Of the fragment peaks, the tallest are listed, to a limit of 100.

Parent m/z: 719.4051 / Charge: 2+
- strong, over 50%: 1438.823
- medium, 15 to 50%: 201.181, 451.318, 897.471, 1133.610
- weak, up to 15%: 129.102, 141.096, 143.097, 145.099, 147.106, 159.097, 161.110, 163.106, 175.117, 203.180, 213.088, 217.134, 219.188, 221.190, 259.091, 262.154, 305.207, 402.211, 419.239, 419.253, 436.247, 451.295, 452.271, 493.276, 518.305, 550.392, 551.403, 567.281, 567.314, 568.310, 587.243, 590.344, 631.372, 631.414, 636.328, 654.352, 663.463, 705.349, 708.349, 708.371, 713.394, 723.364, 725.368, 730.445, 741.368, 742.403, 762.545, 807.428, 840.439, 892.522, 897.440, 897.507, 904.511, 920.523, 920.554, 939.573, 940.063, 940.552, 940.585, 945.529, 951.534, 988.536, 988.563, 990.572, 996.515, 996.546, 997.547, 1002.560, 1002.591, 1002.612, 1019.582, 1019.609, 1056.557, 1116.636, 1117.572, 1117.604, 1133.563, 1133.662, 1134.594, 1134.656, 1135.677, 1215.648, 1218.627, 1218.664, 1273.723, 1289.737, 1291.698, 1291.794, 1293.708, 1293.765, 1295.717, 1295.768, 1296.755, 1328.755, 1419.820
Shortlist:
  [iTRAQ8plex]-MGSQVLVPFR [strong, 90%]
Error: -11.1 ppm
Share of listed intensity explained: 12%
Backbone bonds with an ion: 8 of 9
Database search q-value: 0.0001
Protein's organism: Arachis hypogaea
Observed mass: 1436.796 Da
Order not fixed by the main ion series: S3-Q4
Fragment ions:
y1	175.117
y3	419.239
y4	518.305
y9	1002.560
b1	436.247
b2	493.276
b4	708.371
b5	807.428
b6	920.523
b7	1019.582
b8	1116.636
y3-17	402.211
a6	892.522

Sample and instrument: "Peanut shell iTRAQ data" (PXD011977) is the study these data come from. Sample origin: Arachis hypogaea. Proteomic identification and quantitation of peanut shells under different treatment conditions. Samples were iTRAQ-labelled, pooled into two multiplexed sets, and each set was separated into high-pH reversed-phase fractions analysed by LC-MS/MS. The sample: run type: fraction series; material: shell; extract: high-pH reversed-phase peptide fraction; itraq channels: mixed treatment conditions. Enzyme: trypsin. Mass spectrometer used: TripleTOF 5600.